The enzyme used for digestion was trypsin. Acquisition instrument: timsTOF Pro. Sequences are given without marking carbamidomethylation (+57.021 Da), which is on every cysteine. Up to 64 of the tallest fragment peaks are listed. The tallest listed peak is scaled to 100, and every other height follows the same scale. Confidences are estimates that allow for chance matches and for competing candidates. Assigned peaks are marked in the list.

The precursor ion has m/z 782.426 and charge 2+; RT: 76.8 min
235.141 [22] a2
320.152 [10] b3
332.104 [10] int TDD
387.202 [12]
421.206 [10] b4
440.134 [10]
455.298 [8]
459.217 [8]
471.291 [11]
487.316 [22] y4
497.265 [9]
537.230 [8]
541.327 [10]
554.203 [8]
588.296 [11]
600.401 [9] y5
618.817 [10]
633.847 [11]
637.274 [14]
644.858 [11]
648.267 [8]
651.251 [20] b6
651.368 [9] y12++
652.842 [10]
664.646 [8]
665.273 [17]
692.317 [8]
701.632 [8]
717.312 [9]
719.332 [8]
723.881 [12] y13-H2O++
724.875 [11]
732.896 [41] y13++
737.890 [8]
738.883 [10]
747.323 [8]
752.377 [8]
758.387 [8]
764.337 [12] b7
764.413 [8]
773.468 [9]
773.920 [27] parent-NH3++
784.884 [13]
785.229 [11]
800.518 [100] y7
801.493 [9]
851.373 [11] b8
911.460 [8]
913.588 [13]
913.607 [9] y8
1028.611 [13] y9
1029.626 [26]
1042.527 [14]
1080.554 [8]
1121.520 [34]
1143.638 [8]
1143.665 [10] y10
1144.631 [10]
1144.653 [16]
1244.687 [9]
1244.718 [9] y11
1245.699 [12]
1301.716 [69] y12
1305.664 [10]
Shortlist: {"VYGTDDISLLNLLK": "99%"}
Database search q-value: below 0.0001 | Order not fixed by the main ion series: N11-K14